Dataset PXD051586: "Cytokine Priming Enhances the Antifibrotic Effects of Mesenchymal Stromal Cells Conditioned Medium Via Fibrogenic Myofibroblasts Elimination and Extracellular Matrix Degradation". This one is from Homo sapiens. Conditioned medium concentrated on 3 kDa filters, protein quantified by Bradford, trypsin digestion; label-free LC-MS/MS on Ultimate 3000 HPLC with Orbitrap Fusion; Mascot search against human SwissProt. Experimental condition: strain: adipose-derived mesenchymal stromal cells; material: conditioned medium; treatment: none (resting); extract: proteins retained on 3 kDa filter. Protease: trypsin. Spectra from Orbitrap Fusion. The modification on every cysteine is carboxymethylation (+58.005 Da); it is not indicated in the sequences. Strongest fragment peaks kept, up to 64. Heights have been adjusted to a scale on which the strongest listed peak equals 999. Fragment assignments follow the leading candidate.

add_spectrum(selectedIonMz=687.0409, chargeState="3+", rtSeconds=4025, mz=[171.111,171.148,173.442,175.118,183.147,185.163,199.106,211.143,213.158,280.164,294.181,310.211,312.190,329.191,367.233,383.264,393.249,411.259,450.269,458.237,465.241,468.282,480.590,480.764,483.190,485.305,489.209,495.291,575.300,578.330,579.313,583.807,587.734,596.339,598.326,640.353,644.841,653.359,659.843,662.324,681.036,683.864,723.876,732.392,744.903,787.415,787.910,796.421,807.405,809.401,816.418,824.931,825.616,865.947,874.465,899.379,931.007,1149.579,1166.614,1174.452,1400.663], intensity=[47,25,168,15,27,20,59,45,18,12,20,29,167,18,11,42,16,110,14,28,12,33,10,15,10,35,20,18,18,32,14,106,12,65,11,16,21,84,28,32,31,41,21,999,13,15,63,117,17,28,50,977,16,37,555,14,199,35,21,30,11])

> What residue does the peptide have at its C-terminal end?
Arginine, written R.

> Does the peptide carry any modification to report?
No, none to report.

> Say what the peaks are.
171.111 (a2), 175.118 (y1), 183.147 (internal PI-CO), 185.163 (internal IV-CO), 199.106 (b2), 211.143 (internal PI), 213.158 (internal IV), 294.181 (b3-H2O), 310.211 (internal PIV), 312.190 (b3), 329.191 (y3), 367.233 (internal PIVG), 383.264 (a4), 393.249 (b4-H2O), 411.259 (b4), 450.269 (b5-H2O), 468.282 (b5), 495.291 (internal PIVGQ), 578.330 (b6-H2O), 579.313 (b6-NH3), 583.807 (y11 2+), 596.339 (b6), 640.353 (y12 2+), 653.359 (y19 3+), 681.036 (p-H2O 3+), 683.864 (y13 2+), 723.876 (y14-NH3 2+), 732.392 (y14 2+), 787.415 (y15-H2O 2+), 787.910 (y15-NH3 2+), 796.421 (y15 2+), 816.418 (y16-NH3 2+), 824.931 (y16 2+), 865.947 (y17-NH3 2+), 874.465 (y17 2+), 931.007 (y18 2+), 1149.579 (y11-NH3), 1166.614 (y11)

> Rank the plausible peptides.
TPIVGQPSIPGGPVRLCPGR
Confidence: 0.99